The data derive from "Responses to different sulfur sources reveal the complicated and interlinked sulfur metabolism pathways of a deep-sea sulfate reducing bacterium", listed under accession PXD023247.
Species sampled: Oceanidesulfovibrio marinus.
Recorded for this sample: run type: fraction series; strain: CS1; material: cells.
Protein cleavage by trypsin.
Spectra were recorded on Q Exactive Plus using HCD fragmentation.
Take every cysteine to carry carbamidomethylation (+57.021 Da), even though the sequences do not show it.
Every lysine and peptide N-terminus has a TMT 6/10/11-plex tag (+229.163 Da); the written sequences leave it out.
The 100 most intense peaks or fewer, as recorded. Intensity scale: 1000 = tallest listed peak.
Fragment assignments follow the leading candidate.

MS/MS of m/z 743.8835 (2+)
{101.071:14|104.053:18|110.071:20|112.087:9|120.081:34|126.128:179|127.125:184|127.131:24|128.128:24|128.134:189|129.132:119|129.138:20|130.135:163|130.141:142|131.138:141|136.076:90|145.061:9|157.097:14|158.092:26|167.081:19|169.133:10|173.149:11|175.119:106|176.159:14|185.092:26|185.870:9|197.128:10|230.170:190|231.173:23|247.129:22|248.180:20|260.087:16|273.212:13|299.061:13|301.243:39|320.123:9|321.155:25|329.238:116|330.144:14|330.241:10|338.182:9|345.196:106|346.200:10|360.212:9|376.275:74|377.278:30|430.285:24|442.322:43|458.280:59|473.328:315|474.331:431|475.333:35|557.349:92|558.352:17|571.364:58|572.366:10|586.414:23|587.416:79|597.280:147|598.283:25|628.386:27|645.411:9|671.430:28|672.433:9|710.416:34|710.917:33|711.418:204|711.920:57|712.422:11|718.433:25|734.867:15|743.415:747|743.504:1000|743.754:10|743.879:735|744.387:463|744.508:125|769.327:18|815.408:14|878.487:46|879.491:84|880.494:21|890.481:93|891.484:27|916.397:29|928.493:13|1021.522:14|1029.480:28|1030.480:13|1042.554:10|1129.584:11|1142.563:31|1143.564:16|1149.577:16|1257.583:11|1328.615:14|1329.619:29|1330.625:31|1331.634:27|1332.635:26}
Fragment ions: y1 (175.12) | y2 (338.18) | y4 (597.28) | y6 (769.33) | y7 (916.40) | y8 (1029.48) | y9 (1142.56) | b1 (345.20) | b2 (458.28) | b3 (571.36) | b4 (718.43) | b6 (890.48) | b7 (1021.52) | b8 (1149.58) | y1-NH3 (158.09) | y2-NH3 (321.16) | a2 (430.29) | prec++ (743.88) | internal-FGD (320.12) | imm(Q) (101.07) | imm(M) (104.05) | imm(R-NH3) (112.09) | imm(F) (120.08) | imm(Y) (136.08) | tag ion (230.17) | reporter ion (126.13) | reporter ion (127.13) | reporter ion (127.13) | reporter ion (128.13) | reporter ion (128.13) | reporter ion (129.13) | reporter ion (129.14) | reporter ion (130.14) | reporter ion (130.14) | reporter ion (131.14) | tag ion 13C (231.17) | b1 13C (346.20) | b3 13C (572.37) | y4 13C (598.28) | prec++ 13C (744.39) | b6 13C (891.48) | y8 13C (1030.48) | y9 13C (1143.56)
Rank 1: DILFGDMQYR
Posterior probability: 99%
Next best: none close
Modifications: only the fixed ones | Formula: C64[13C]4H104N15[15N]O19S | Error: +2.4 ppm | Share of listed intensity explained: 47% | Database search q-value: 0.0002